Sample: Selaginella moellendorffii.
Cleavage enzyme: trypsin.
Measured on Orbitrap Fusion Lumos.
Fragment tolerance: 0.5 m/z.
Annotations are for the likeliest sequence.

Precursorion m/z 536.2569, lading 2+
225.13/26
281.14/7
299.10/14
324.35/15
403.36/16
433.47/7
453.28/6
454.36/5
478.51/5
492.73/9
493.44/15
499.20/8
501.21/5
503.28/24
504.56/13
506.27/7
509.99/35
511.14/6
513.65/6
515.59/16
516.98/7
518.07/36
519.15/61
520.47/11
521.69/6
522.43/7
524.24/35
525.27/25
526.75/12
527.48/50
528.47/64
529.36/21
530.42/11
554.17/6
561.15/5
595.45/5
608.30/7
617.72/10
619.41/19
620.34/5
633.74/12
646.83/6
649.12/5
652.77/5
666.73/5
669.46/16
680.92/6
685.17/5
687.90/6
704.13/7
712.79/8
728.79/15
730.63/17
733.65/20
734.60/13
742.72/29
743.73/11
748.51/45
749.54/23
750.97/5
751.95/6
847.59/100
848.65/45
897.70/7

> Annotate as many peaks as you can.
b2: 225.13
b3: 324.35
y3: 403.36
b4: 453.28
precursor-H2O²⁺: 527.48
y5: 619.41
y5 13C: 620.34
b6: 669.46
y6: 748.51
y6 13C: 749.54
y7: 847.59
y7 13C: 848.65

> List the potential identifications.
SHVETDIDR (prob. 99%)

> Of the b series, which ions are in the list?
b2, b3, b4 and b6.

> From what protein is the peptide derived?
(S)-2-hydroxy-acid oxidase (SELMODRAFT_266585, D8QNN2), residues 356 to 364.